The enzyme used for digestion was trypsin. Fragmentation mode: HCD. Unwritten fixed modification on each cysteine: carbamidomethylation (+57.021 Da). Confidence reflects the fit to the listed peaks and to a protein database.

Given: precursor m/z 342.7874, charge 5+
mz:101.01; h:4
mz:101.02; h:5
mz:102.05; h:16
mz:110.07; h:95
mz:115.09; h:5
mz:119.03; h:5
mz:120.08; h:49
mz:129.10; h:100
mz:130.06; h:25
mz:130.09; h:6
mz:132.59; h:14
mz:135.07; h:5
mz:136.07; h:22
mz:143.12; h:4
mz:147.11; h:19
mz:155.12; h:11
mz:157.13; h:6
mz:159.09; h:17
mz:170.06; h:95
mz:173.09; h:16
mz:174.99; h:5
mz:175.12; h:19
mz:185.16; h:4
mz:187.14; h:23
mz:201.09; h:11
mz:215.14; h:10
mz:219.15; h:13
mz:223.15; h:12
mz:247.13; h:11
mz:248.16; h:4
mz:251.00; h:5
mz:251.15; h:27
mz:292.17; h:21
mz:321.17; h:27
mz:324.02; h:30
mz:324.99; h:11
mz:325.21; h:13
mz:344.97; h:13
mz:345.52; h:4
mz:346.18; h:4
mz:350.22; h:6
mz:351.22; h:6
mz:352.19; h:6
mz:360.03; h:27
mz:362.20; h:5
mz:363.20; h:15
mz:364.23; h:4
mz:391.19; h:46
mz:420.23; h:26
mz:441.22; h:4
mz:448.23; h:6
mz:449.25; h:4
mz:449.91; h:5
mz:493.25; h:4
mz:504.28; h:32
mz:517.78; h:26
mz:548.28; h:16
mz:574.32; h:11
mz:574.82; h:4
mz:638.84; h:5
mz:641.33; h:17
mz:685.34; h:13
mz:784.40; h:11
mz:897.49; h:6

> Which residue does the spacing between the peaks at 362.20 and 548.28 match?
Taking the difference yields 186.08, in agreement with tryptophan (W), residue mass 186.08.

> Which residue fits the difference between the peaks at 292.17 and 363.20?
It works out to 71.03, which fits alanine (A) (residue mass 71.04).

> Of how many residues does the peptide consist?
Residue count: 14.

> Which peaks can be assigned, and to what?
102.05: imm(E), 110.07: imm(H), 129.10: y1-H2O, 130.09: y1-NH3, 136.07: imm(Y), 147.11: y1, 159.09: imm(W), 173.09: y3-NH3(2+), 248.16: y2, 292.17: b2, 345.52: y8(3+), 346.18: b3-NH3, 350.22: int HLV, 362.20: y3, 363.20: b3, 364.23: int LHL, 449.25: y7(2+), 449.91: y11(3+), 504.28: b9-H2O(2+), 517.78: y8(2+), 548.28: y4, 574.32: y9(2+), 638.84: y10(2+), 685.34: y5, 784.40: y6, 897.49: y7

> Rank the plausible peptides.
1. KYAAELHLVHWNTK (very high)

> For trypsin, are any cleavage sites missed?
The peptide has 1, after K1.